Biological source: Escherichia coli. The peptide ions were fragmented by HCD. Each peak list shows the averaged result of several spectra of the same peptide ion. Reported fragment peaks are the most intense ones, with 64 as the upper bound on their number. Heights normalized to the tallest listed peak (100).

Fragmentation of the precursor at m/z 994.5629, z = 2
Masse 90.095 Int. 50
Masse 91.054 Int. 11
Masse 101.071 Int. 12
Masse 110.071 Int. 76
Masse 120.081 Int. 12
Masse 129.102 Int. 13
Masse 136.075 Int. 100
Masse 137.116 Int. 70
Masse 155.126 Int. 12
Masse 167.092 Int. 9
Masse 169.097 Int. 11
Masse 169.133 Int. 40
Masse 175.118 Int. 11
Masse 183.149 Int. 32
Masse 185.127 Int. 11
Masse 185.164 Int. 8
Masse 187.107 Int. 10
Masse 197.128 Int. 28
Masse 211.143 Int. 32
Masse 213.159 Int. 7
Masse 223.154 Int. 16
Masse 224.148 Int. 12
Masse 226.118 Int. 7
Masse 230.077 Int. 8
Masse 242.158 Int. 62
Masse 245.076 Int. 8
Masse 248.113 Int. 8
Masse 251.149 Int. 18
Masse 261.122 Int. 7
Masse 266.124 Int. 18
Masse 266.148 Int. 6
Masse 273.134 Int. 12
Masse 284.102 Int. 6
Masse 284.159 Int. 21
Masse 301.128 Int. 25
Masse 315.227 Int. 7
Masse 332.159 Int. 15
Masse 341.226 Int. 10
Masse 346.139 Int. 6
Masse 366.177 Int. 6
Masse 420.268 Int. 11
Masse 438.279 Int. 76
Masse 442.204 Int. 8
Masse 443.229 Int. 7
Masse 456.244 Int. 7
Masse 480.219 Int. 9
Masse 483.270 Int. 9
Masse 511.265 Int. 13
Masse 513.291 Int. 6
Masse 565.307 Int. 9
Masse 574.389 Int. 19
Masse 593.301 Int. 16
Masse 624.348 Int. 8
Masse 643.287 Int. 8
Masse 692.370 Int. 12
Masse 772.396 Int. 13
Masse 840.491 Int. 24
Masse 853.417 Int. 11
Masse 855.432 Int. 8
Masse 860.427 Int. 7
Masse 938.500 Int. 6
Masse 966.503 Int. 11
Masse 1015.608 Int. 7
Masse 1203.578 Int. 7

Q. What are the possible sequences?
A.
  VSYPIYHIDNIVK(+8.01)PVSK(+8.01): very strong

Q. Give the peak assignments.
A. 155.13: y_1, 242.16: y_2, 341.23: y_3, 438.28: y_4, 574.39: y_5, 1015.61: y_9, 187.11: b_2, 860.43: b_7, 137.12: y_1-18, 224.15: y_2-18, 420.27: y_4-18, 169.10: b_2-18, 332.16: b_3-18, 266.15: internal PVS-18, 284.16: internal PVS, 366.18: internal HID, 456.24: internal IDNI, 480.22: internal HIDN, 511.27: internal PIYH, 624.35: internal PIYHI, 110.07: immonium H, 136.08: immonium Y